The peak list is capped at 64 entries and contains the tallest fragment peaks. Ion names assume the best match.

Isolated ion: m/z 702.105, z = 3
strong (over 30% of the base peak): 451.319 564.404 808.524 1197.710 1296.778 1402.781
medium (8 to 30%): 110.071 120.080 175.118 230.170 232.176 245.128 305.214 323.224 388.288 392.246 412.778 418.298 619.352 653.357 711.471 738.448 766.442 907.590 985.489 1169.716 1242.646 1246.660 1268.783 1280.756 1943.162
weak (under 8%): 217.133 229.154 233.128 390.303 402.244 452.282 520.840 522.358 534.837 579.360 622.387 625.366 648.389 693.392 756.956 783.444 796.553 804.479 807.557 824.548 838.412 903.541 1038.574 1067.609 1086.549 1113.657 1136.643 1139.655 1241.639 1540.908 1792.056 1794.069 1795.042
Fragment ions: y1 (451.319) | y2 (564.404) | y3 (711.471) | y4 (808.524) | y5 (907.590) | y8 (1280.756) | b1 (392.246) | b2 (824.548) | b2++ (412.778) | b4++ (534.837) | b5 (1197.710) | b6 (1296.778) | b8 (1540.908) | a2 (796.553) | a5 (1169.716) | a6 (1268.783) | int PF-CO (217.133) | int PF (245.128) | imm F (120.080) | intact tag (305.214)
Match: [TMTpro]-SK[TMTpro]PFEVPFLK[TMTpro]
Est. probability: 99%
Mods: a TMTpro tag on the N-terminus, a TMTpro tag on K2 and a TMTpro tag on K10; Formula: C83[13C]21H165N15[15N]6O23; Bond coverage: 8 of 9; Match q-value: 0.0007; Protein: ADP-sugar pyrophosphatase (Nudt5, Q9JKX6); Specificity: one end was not made by the enzyme

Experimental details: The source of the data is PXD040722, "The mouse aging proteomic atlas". This one is from Mus musculus. Sample details: strain: C57BL/6J; genotype: wild type; mixed in run: ages 6, 15, 24 and 30 months. The proteins underwent trypsin digestion. Mass spectrometer used: Orbitrap Fusion Lumos.